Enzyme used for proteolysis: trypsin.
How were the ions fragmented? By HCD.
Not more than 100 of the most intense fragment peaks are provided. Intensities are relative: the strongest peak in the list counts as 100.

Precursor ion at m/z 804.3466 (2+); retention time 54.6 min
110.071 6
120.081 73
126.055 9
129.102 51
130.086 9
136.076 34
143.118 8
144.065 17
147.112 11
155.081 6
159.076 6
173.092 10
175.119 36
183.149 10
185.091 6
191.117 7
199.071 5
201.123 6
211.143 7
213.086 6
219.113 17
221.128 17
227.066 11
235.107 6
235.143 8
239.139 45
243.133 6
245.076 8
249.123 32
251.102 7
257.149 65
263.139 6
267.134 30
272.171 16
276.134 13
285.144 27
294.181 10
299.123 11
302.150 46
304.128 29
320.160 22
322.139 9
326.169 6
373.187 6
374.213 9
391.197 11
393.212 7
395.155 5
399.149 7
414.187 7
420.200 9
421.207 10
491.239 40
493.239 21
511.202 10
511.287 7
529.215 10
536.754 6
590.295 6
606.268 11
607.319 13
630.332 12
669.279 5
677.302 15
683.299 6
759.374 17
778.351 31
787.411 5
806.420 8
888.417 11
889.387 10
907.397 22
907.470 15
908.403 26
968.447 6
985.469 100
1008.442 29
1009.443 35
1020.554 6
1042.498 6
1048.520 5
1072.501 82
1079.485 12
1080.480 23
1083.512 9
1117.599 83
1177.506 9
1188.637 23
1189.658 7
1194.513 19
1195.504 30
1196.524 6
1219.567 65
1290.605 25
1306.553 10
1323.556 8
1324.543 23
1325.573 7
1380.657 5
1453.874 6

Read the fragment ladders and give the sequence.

At charge 2+, a precursor m/z of 804.3466 gives a neutral mass of 1606.679 Da.

The y-ion series, read from the C-terminus, with a start of 19.018 (water plus a proton):
y1 175.119: +156.101 = R
y3 420.200: +245.081 = a gap, perhaps M + N
y4 491.239: +71.039 = A
y5 606.268: +115.029 = D
y6 677.302: +71.034 = A
y7 778.351: +101.049 = T
y8 907.397: +129.046 = E
y9 1008.442: +101.045 = T
y10 1079.485: +71.043 = A
y11 1194.513: +115.028 = D
y12 1323.556: +129.043 = E
End of the y ladder to MH+: 284.13 = a gap, perhaps F + H

b ions read from the N-terminal end; the starting point is a proton (1.007):
b2 285.144: +284.137 = a gap, perhaps F + H
b3 414.187: +129.043 = E
b4 529.215: +115.028 = D

Result: {284.137}EDATETADA{245.081}R, incomplete where a mass is shown.

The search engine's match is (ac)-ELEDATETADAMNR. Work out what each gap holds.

The gap of 284.137 is (ac)-EL, calculated 284.137.
The gap of 245.081 is MN, calculated 245.083.
Peptide mass: 1606.678 Da (calculated).

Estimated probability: 0.99
Peaks accounted for:
mz,ion
144.07,a1
175.12,y1
257.15,a2
267.13,b2-H2O
285.14,b2
414.19,b3
420.20,y3
491.24,y4
511.20,b4-H2O
529.22,b4
606.27,y5
677.30,y6
683.30,b6-H2O
778.35,y7
889.39,y8-H2O
907.40,y8
1008.44,y9
1009.44,y9 iso1
1079.49,y10
1194.51,y11
1323.56,y12